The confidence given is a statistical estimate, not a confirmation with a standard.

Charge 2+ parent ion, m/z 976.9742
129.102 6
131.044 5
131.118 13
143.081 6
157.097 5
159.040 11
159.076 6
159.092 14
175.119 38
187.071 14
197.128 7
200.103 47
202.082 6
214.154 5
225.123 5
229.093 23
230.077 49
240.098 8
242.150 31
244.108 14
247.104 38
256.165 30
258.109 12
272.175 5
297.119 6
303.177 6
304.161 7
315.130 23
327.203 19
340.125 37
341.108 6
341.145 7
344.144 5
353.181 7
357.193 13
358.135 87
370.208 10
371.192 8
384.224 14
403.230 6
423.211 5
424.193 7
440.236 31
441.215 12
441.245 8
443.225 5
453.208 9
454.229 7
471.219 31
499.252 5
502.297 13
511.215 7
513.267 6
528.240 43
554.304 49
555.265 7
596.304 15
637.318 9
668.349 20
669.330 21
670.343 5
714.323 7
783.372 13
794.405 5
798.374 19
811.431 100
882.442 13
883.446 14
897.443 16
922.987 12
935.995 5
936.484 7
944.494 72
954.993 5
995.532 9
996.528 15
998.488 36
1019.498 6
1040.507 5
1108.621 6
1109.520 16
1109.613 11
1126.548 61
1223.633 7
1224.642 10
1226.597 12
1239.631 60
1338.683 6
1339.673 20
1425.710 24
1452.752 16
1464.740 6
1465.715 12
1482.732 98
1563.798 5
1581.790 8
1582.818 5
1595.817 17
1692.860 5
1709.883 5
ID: [+43.0058]-DAQIGWIQTVEDLHER
Match probability: 0.99
Modified residues: carbamylation on the N-terminus
Monoisotopic mass: 1951.9388 Da
Taxon: Homo sapiens
Assignments: a1 at 131.044, b1 at 159.040, imm W at 159.092, y1 at 175.119, int(AQ) at 200.103, a2 at 202.082, int(QI-CO) at 214.154, b2 at 230.077, int(QI) at 242.150, int(GW) at 244.108, y2 at 304.161, b3-H2O at 340.125, b3-NH3 at 341.108, int(VED) at 344.144, int(IGW) at 357.193, b3 at 358.135, int(AQIG) at 370.208, y3-H2O at 423.211, y3-NH3 at 424.193, a4 at 443.225, b4-H2O at 453.208, b4 at 471.219, b5-NH3 at 511.215, b5 at 528.240, y4 at 554.304, y9-NH3(2+) at 555.265, y5 at 669.330, b6 at 714.323, y6 at 798.374, y7 at 897.443, y8 at 998.488, y9-NH3 at 1109.520, y9 at 1126.548, y10 at 1239.631, y11 at 1425.710, y12-NH3 at 1465.715, y12 at 1482.732, y13 at 1595.817

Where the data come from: Species of origin: Homo sapiens. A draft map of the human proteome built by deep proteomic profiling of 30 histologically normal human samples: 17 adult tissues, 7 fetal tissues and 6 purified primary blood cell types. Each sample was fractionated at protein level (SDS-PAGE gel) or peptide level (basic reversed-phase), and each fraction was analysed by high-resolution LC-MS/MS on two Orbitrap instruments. Enzymatic digestion was performed using trypsin. Fragment ions were generated by HCD.